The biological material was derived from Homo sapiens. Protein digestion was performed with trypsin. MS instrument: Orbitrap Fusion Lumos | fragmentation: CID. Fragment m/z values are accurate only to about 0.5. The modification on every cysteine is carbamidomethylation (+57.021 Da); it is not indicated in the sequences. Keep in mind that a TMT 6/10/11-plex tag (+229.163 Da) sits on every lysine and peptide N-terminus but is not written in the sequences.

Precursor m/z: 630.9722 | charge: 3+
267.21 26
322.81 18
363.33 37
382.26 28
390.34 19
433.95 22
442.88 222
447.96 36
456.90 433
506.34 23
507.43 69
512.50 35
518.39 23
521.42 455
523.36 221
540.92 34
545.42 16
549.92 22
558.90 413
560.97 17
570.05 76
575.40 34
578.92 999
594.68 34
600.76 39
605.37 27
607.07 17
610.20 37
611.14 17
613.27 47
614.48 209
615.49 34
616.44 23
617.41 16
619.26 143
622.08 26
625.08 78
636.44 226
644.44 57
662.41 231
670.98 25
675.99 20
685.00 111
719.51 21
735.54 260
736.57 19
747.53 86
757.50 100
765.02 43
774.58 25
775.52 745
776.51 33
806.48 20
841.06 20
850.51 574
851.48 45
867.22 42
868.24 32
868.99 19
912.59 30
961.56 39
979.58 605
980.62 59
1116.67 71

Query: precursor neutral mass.
Subtract 1.00728 from the m/z and multiply the result by 3: 1889.895 Da.

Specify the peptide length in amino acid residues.
A total of 14 residues.

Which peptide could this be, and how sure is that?
- CQGSLHEDVICTSR (prob. 99%)

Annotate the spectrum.
* 363.33 = y(3)
* 390.34 = b(1)
* 456.90 = b(6)(2+)
* 506.34 = y(4)-NH3
* 518.39 = b(2)
* 521.42 = b(7)(2+)
* 523.36 = y(4)
* 558.90 = y(9)(2+)
* 575.40 = b(3)
* 578.92 = b(8)(2+)
* 619.26 = b(9)-H2O(2+) or y(5)-NH3
* 636.44 = y(5)
* 644.44 = b(4)-H2O
* 662.41 = b(4)
* 685.00 = b(10)(2+)
* 735.54 = y(6)
* 736.57 = y(6)+i
* 747.53 = a(5)
* 757.50 = b(5)-H2O
* 765.02 = b(11)(2+)
* 775.52 = b(5)
* 776.51 = b(5)+i
* 850.51 = y(7)
* 851.48 = y(7)+i
* 912.59 = b(6)
* 961.56 = y(8)-H2O
* 979.58 = y(8)
* 980.62 = y(8)+i
* 1116.67 = y(9)

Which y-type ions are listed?
y3, y4, y5, y6, y7, y8 and y9.

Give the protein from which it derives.
DNA polymerase delta catalytic subunit (POLD1, P28340), residues 1061 to 1074.

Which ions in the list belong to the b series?
b1, b2, b3, b4, b5, b6, b7, b8, b10 and b11.